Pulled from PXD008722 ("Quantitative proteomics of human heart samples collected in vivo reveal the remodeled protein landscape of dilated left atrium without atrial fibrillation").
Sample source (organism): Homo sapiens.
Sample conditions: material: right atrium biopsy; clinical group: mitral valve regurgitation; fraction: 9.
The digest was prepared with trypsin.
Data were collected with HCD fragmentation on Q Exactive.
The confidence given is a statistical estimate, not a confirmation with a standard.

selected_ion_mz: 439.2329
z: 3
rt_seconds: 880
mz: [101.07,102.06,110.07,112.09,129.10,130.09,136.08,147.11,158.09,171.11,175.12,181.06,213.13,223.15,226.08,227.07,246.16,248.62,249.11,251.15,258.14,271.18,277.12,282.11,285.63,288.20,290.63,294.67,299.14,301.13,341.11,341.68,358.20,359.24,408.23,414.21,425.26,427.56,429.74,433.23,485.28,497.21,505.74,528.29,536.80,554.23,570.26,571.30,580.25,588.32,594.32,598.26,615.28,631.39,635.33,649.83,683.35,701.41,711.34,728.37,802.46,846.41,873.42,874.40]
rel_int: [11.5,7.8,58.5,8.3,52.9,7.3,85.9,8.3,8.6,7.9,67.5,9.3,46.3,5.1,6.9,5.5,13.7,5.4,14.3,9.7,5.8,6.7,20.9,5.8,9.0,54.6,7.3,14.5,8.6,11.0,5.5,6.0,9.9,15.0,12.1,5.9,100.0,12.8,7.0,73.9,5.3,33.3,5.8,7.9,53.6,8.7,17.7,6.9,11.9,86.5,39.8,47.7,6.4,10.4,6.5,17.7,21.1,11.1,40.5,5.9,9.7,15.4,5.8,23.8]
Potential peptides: {"QDNRTLYHLR": "99%"}
Mods: none
Elemental formula: C56H90N20O17
Theoretical neutral mass: 1314.6793 Da
Intensity explained: 76%
Order not shown by the fragments: N3-R4
Annotation:
- a1, 101.07
- Imm-H, 110.07
- Imm-R-NH3, 112.09
- Imm-Y, 136.08
- y1-NH3, 158.09
- y1, 175.12
- y3^2, 213.13
- int HL-CO, 223.15
- b2-H2O, 226.08
- b2-NH3, 227.07
- b4-H2O^2, 248.62
- b4-NH3^2, 249.11
- int HL, 251.15
- y2-NH3, 271.18
- y2, 288.20
- y4^2, 294.67
- b5-H2O^2, 299.14
- int YH, 301.13
- b3-NH3, 341.11
- y8^3, 358.20
- y3-NH3, 408.23
- int LYH, 414.21
- y3, 425.26
- precursor-H2O^3, 433.23
- int NRTL, 485.28
- b4-NH3, 497.21
- b8-H2O^2, 505.74
- y8-NH3^2, 528.29
- y8^2, 536.80
- y4, 588.32
- y9^2, 594.32
- b5-NH3, 598.26
- b5, 615.28
- y5, 701.41
- b6-NH3, 711.34
- b6, 728.37
- y6, 802.46
- b7-H2O, 873.42
- b7-NH3, 874.40